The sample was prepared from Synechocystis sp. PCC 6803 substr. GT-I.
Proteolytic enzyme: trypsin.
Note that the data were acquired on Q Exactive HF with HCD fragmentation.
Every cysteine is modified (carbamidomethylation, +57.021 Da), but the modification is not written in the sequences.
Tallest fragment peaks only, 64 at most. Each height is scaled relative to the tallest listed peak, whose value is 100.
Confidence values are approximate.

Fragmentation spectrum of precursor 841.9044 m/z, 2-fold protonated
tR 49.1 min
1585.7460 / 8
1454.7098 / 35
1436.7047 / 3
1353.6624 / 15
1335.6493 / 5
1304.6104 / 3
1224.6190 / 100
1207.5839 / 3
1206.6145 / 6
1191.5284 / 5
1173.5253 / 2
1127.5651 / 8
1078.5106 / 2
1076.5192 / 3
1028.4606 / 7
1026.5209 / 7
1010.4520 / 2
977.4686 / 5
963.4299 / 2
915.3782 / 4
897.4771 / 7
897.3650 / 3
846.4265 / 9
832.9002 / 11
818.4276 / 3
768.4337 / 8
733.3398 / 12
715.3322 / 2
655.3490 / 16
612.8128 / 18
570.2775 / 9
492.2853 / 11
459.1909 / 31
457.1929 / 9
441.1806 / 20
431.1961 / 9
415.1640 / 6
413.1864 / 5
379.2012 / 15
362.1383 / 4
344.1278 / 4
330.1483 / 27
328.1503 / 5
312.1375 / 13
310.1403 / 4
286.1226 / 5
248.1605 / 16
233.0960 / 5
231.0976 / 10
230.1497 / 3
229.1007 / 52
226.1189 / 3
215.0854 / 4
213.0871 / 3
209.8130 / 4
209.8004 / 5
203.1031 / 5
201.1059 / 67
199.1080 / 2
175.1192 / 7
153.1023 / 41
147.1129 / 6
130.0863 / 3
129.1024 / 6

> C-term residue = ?
Lysine, K.

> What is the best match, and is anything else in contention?
PMTEPTEEIYLMTK
Confidence: firm, 99%

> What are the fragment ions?
mz,ion
129.1024,y1-H2O
130.0863,y1-NH3
147.1129,y1
199.1080,internal-PT
201.1059,a2
203.1031,internal-TE-CO
213.0871,internal-TE-H2O
215.0854,internal-MT-H2O
229.1007,b2
230.1497,y2-H2O
231.0976,internal-TE
233.0960,internal-MT
248.1605,y2
310.1403,internal-TEP-H2O
312.1375,b3-H2O
328.1503,internal-TEP
330.1483,b3
344.1278,internal-MTE-H2O
362.1383,internal-MTE
379.2012,y3
431.1961,a4
441.1806,b4-H2O
457.1929,internal-EPTE
459.1909,b4
492.2853,y4
570.2775,internal-PTEEI
612.8128,y10++
655.3490,y5
733.3398,internal-PTEEIY
768.4337,y6
832.9002,precursor-H2O++
897.3650,b8-H2O
897.4771,y7
915.3782,b8
1010.4520,b9-H2O
1026.5209,y8
1028.4606,b9
1127.5651,y9
1191.5284,b10
1206.6145,y10-H2O
1207.5839,y10-NH3
1224.6190,y10
1304.6104,b11
1335.6493,y11-H2O
1353.6624,y11
1436.7047,y12-H2O
1454.7098,y12
1585.7460,y13

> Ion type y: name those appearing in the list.
y1, y2, y3, y4, y5, y6, y7, y8, y9, y10, y11, y12 and y13.